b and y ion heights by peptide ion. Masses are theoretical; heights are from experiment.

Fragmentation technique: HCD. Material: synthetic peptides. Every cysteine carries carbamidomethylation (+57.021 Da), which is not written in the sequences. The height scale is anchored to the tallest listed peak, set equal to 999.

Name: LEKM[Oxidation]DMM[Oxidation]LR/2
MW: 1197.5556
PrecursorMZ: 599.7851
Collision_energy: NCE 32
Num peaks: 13
175.119 237 y1
243.134 268 b2
288.203 103 y2
371.229 72 b3
435.238 82 y3
478.722 947 y7 2+
518.264 72 b4
543.243 247 y8 2+
566.279 268 y4
633.291 51 b5
681.306 463 y5
764.332 999 b6
956.436 258 y7

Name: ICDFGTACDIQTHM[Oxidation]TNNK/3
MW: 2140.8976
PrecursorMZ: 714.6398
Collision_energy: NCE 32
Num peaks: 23
147.113 300 y1
261.156 280 y2
274.122 969 b2
375.199 200 y3
389.149 999 b3
476.246 370 y4
551.769 120 y9 2+
623.282 370 y5
689.298 330 y11 2+
724.816 579 y12 2+
760.341 509 y6
765.324 170 b7
775.340 390 y13 2+
803.851 839 y14 2+
861.388 619 y7
877.385 529 y15 2+
934.899 480 y16 2+
989.447 529 y8
1014.914 270 y17 2+
1102.531 280 y9
1217.558 230 y10
1377.589 240 y11
1448.626 130 y12

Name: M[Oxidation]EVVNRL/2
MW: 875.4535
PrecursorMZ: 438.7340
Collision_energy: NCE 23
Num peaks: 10
132.102 387 y1
277.085 387 b2
288.203 87 y2
373.187 125 b6 2+
376.154 500 b3
402.246 425 y3
501.314 999 y4
600.383 874 y5
729.425 150 y6
745.366 137 b6

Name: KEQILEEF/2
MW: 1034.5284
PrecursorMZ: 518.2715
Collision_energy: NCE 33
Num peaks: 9
166.086 999 y1
258.145 60 b2
295.129 50 y2
386.203 100 b3
424.171 20 y3
499.287 320 b4
612.372 230 b5
741.414 260 b6
870.457 170 b7

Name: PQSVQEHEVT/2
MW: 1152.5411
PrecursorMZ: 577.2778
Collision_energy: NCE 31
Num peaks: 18
110.071 130 imm. H
120.066 80 y1
219.134 40 y2
226.119 400 b2
313.151 80 b3
403.693 470 b7 2+
412.219 30 b4
468.215 999 b8 2+
485.235 120 y4
517.749 200 b9 2+
540.278 30 b5
614.278 40 y5
669.320 130 b6
742.337 50 y6
806.379 80 b7
841.405 30 y7
928.437 270 y8
1056.496 70 y9

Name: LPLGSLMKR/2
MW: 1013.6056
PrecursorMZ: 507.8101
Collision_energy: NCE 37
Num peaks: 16
175.119 230 y1
211.144 280 b2
303.214 30 y2
317.689 20 y5 2+
324.228 10 b3
346.200 50 y6 2+
381.250 10 b4
402.742 90 y7 2+
434.254 60 y3
451.268 430 y8 2+
468.282 10 b5
547.338 60 y4
634.370 120 y5
691.392 999 y6
804.476 719 y7
901.529 210 y8

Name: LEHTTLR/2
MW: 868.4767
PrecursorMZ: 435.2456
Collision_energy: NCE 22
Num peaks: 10
175.119 30 y1
243.134 110 b2
314.182 999 y5 2+
378.704 180 y6 2+
380.193 120 b3
389.251 60 y3
481.241 30 b4
490.298 210 y4
627.357 280 y5
756.400 40 y6

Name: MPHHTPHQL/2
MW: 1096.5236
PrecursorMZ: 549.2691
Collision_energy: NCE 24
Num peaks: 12
260.160 30 y2
366.159 40 b3
366.693 30 y6 2+
397.219 30 y3
435.222 999 y7 2+
483.722 160 b8 2+
494.272 60 y4
595.320 30 y5
604.266 30 b5
732.379 50 y6
838.378 50 b7
869.438 40 y7

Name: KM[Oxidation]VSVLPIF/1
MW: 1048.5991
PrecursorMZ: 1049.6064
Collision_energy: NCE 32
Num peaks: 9
276.138 143 b2
375.206 165 b3
376.223 329 y3
462.238 110 b4
489.307 143 y4
561.307 472 b5
674.391 999 b6
771.443 55 b7
884.527 154 b8

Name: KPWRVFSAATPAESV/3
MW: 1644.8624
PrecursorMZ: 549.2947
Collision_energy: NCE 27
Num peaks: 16
118.086 250 y1
205.118 749 y2
334.161 30 y3
486.774 20 b8 2+
502.251 40 y5
522.293 110 b9 2+
572.817 759 b10 2+
621.343 110 b11 2+
656.862 779 b12 2+
721.383 999 b13 2+
764.899 320 b14 2+
814.472 20 b6
901.504 10 b7
972.541 20 b8
1043.578 50 b9
1144.626 160 b10